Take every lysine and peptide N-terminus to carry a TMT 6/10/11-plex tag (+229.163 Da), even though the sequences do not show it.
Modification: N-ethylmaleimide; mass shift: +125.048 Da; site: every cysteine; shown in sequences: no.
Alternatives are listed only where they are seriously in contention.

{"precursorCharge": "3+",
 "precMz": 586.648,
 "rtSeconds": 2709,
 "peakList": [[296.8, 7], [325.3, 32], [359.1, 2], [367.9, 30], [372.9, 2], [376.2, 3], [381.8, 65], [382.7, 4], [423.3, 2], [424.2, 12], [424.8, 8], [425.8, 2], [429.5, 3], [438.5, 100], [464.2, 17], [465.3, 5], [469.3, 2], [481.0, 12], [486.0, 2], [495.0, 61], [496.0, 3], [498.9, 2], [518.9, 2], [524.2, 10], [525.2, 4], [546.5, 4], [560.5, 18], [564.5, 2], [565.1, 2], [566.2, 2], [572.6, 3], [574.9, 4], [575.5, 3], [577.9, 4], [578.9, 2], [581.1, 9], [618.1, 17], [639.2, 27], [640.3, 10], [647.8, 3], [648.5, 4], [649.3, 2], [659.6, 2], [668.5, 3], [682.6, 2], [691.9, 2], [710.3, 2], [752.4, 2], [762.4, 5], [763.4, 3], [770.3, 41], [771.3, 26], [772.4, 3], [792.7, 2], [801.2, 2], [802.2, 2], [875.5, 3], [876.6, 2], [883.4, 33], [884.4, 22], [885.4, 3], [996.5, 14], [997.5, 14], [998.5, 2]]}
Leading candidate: N(-17.03)HQGLLLMDTTFR, 65%; else NHQ(-17.03)GLLLMDTTFR, 5%
Measured neutral mass: 1756.922 Da
Annotation (top candidate): 296.8 = b3++; 325.3 = b4++; 381.8 = b5++; 423.3 = y3; 438.5 = b6++; 464.2 = b2; 465.3 = b2 isotope; 495.0 = b7++; 524.2 = y4; 525.2 = y4 isotope; 560.5 = b8++; 618.1 = b9++; 639.2 = y5; 640.3 = y5 isotope; 647.8 = y11++; 668.5 = b10++; 762.4 = b5; 763.4 = b5 isotope; 770.3 = y6; 771.3 = y6 isotope; 875.5 = b6; 876.6 = b6 isotope; 883.4 = y7; 884.4 = y7 isotope; 996.5 = y8

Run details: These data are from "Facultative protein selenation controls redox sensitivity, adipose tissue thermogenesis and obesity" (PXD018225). The biological material was derived from Mus musculus. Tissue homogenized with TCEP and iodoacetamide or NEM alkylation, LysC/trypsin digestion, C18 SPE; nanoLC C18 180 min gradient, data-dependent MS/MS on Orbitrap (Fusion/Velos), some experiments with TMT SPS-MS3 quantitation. Proteolytic enzyme: trypsin. Fragmentation was carried out by CID, with LTQ Orbitrap Velos as the instrument. Low-resolution MS/MS; allow 0.5 m/z on fragment masses.